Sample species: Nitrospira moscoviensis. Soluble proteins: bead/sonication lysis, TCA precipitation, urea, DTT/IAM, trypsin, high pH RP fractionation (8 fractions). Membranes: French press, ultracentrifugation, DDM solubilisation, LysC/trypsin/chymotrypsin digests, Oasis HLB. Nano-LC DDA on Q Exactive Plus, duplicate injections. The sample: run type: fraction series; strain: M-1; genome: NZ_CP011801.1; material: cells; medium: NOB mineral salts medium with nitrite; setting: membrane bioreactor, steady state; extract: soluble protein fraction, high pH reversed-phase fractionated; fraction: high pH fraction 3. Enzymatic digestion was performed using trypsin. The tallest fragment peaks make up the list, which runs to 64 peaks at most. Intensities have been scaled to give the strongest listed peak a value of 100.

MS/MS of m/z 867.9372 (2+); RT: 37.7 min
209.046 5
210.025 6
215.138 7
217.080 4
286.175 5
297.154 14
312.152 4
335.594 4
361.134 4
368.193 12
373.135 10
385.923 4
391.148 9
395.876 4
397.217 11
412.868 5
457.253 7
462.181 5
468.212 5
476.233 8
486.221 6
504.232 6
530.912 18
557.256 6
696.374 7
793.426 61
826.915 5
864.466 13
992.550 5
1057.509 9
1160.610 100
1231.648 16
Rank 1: SSDTLAPAQAPPAAGPAGR 0.90
Modifications: none
Elemental formula: C73H119N23O26
Calculated monoisotopic mass: 1733.8697 Da
Explained intensity: 78%
Bond coverage: 7 of 18
Protein match: histidine kinase (NITMOv2_0155, A0A0K2G6N8)
Measured neutral mass: 1733.860 Da
Residues the ladder does not order: S1-T4, P7-Q9, P12-A14, G15-R19
Assignments:
internal TL: 215.138
internal DT: 217.080
internal TLA: 286.175
internal PAQ: 297.154
internal APAQ: 368.193
b4-H2O: 373.135
b4: 391.148
y9²⁺: 397.217
y5: 457.253
a5: 476.233
b5-H2O: 486.221
b5: 504.232
b6-H2O: 557.256
y8: 696.374
y9: 793.426
y10: 864.466
y13: 1160.610
y14: 1231.648